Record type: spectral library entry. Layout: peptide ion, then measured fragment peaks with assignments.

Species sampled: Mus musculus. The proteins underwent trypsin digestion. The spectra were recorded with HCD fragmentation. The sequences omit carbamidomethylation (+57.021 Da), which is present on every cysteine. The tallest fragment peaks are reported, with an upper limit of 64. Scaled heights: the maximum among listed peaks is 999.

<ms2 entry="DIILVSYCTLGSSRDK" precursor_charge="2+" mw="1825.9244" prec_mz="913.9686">
<mzs>106.970 110.072 112.573 114.074 118.184 120.081 125.071 127.300 127.847 129.102 130.087 135.129 135.505 136.076 137.507 147.113 159.717 166.286 170.080 183.113 185.165 192.593 199.181 201.123 209.954 215.614 225.878 227.176 229.118 297.180 321.997 342.202 375.581 455.286 509.171 554.354 565.480 572.427 580.240 605.590 632.302 637.296 649.327 754.490 823.717 1023.484 1124.286 1129.828 1145.499 1167.055 1186.542 1229.570 1256.555 1273.590 1372.654 1485.721 1495.567 1539.066 1837.886</mzs>
<intensities>34 127 32 30 30 121 33 29 33 253 58 32 64 74 31 201 30 32 35 35 73 38 160 519 36 35 31 151 787 55 39 999 34 273 32 35 35 35 36 41 36 72 133 35 35 214 34 48 45 34 133 43 58 454 238 146 38 37 40</intensities>
<ion>"" "" "" "" "" "" "" "" "" "y1-18" "y1-17" "" "" "immonium Y" "" "y1" "" "" "" "" "" "" "int II-28" "a2" "" "" "" "int II" "b2" "" "" "b3" "" "b4" "" "b5" "" "" "" "" "y6-17" "y11^2" "y6" "" "" "y9" "" "" "" "" "y10" "" "y11-17" "y11" "y12" "" "" "" ""</ion>
</ms2>
Chance of being right: 99%

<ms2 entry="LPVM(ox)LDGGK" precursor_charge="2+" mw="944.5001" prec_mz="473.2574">
<mzs>107.280 110.071 127.820 129.102 130.086 134.899 134.904 136.076 142.869 147.113 166.086 168.442 169.134 183.149 196.843 197.129 204.134 211.144 223.223 233.587 247.111 261.126 261.155 288.203 311.666 344.163 358.172 365.255 368.379 376.182 377.680 384.716 386.563 388.326 395.559 416.298 416.714 447.922 450.918 489.265 508.277 572.305 585.832 636.302 653.365 671.371 675.875 685.944 735.371 768.424 832.419</mzs>
<intensities>32 54 39 446 162 59 70 457 39 329 46 38 999 222 43 473 162 212 38 40 72 60 804 155 42 163 40 41 41 280 44 270 43 35 70 152 383 41 62 287 71 743 45 479 51 527 45 41 296 408 73</intensities>
<ion>"" "" "" "y1-18" "y1-17" "" "" "" "" "y1" "" "" "" "a2" "" "" "y2" "b2" "" "" "" "" "y3" "" "" "int PVM(ox)" "y4-18" "" "" "y4" "" "y8-64^2" "" "" "" "" "y8^2" "" "" "y5" "" "y6-64" "" "y6" "" "y7-64" "" "" "y7" "y8-64" "y8"</ion>
</ms2>
Chance of being right: 99%

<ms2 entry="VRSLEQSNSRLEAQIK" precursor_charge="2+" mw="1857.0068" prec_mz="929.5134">
<mzs>101.072 103.276 103.280 103.332 103.336 115.087 129.103 130.087 134.973 147.113 185.104 197.129 200.103 214.155 227.115 239.150 242.186 243.135 256.176 260.197 326.183 371.230 439.266 459.293 557.341 571.291 579.305 585.334 588.335 627.831 686.871 692.355 700.367 700.868 701.420 713.396 736.390 786.422 799.916 800.418 808.919 809.423 842.962 856.958 865.462 865.965 911.997 912.492 914.475 920.500 921.003 1115.569 1140.575 1253.667 1273.680 1274.688 1341.645 1382.700 1411.727 1453.727 1581.793 1585.839 1602.841 1603.845</mzs>
<intensities>24 41 70 98 154 32 89 74 25 127 27 38 30 58 22 329 22 23 140 106 92 57 26 96 24 28 25 260 21 24 60 23 108 172 30 26 31 65 54 79 81 109 138 109 580 999 22 99 32 124 558 22 23 22 22 92 22 62 23 56 25 24 34 97</intensities>
<ion>"immonium Q" "" "" "" "" "" "y1-18" "y1-17" "" "y1" "" "" "int AQ" "" "" "b2-17" "y2-18" "int LE" "b2" "y2" "b3-17" "y3-17" "b4-17" "y4" "a5" "" "b10^2" "b5" "y5" "" "" "" "b12^2" "b12^2 iso1" "y6" "b6" "" "" "b14^2" "b7" "" "" "" "" "" "" "" "" "b8" "prec-18^2" "prec-17^2" "" "b10-17" "b11-17" "y11" "" "" "b12-17" "" "b13-17" "b14-17" "" "y14" ""</ion>
</ms2>
Chance of being right: 99%